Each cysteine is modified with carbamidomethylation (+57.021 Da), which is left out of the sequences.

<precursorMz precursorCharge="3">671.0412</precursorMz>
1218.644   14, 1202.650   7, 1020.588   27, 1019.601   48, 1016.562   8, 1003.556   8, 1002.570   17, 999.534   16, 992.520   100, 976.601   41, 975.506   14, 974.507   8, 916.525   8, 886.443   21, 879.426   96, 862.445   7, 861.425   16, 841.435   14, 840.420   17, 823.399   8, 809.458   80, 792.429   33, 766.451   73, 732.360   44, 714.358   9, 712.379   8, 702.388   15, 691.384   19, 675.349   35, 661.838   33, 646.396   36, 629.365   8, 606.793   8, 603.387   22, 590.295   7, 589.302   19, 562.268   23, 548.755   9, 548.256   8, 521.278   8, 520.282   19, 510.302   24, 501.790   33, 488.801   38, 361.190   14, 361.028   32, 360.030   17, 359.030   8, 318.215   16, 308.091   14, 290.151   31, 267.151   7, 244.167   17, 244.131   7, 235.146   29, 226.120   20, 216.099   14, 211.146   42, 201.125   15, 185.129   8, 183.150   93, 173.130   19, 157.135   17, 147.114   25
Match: KMTLEEFLPIYSQIK(+43.01)K [0.90]
Molecular formula: C93H151N21O26S; Monoisotopic mass: 2010.0860 Da; Precursor error: +7.8 ppm; Matched intensity: 43%; Neutral mass: 2010.102 Da
Peak assignments: 992.520 (b8), 879.426 (b7), 809.458 (y6), 1019.601 (y8), 732.360 (b6), 646.396 (y5), 501.790 (y8-17(2+)), 792.429 (y6-17), 147.114 (y1), 510.302 (y8(2+)), 589.302 (int. PIYSQ), 1002.570 (y8-17), 318.215 (y2), 861.425 (b7-18), 702.388 (int. PIYSQI), 975.506 (b8-17), 361.190 (b3), 714.358 (b6-18), 974.507 (b8-18), 629.365 (y5-17), 1202.650 (b10)

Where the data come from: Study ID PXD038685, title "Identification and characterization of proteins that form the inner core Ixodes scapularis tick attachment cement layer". The study covers Ixodes scapularis and Oryctolagus cuniculus. The study identifies proteins forming the inner core layer of Ixodes scapularis attachment cement, aiming to find targets whose disruption would prevent tick feeding. Cement was isolated by laser-capture microdissection from cryosections of rabbit skin biopsies at sites where adult female ticks had been attached for 6 h or 24 h, and proteins were identified by LC-MS/MS, with unfed tick mouthparts used for comparison. The sample: extract: urea protein extract, trypsin digest. The digesting enzyme was trypsin. Spectra from Q Exactive HF.